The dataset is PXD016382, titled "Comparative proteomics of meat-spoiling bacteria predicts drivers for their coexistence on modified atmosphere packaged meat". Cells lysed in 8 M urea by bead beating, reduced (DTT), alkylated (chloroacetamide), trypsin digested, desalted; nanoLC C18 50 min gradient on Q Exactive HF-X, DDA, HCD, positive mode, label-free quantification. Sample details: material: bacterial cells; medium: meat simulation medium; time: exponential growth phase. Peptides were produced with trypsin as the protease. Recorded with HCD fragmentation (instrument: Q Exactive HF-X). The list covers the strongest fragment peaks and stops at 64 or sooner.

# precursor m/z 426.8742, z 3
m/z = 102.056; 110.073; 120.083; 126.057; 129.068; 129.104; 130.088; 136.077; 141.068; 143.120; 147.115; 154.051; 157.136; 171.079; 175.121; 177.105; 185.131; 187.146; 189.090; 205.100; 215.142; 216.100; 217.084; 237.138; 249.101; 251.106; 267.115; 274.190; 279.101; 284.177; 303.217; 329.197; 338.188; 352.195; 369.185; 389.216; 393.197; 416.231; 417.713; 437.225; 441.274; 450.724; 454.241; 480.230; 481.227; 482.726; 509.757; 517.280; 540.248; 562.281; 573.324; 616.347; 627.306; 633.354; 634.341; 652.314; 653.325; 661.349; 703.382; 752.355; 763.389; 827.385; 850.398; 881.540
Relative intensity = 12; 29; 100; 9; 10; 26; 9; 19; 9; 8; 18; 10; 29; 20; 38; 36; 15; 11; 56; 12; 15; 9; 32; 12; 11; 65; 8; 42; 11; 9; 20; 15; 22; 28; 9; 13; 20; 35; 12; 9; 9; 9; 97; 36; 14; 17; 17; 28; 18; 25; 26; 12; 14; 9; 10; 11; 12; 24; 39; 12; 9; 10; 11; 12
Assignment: TNVHEAFSAM[+15.9949]R
Probability correct: 0.99
Modifications: oxidation on M10 | Chemical formula: C53H83N17O18S | Bond coverage: 7 of 10 | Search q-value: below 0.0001 | Organism: Leuconostoc gasicomitatum | Measured neutral mass: 1277.601 Da
Fragment ions: 102.056 -> Imm-E, 110.073 -> Imm-H, 120.083 -> Imm-F, 175.121 -> y(1), 216.100 -> b(2), 329.197 -> y(3)-64, 393.197 -> y(3), 416.231 -> y(4)-64, 450.724 -> y(8)-64(2+), 480.230 -> y(4), 482.726 -> y(8)(2+), 627.306 -> y(5), 634.341 -> y(6)-64, 652.314 -> b(6), 763.389 -> y(7)-64, 827.385 -> y(7)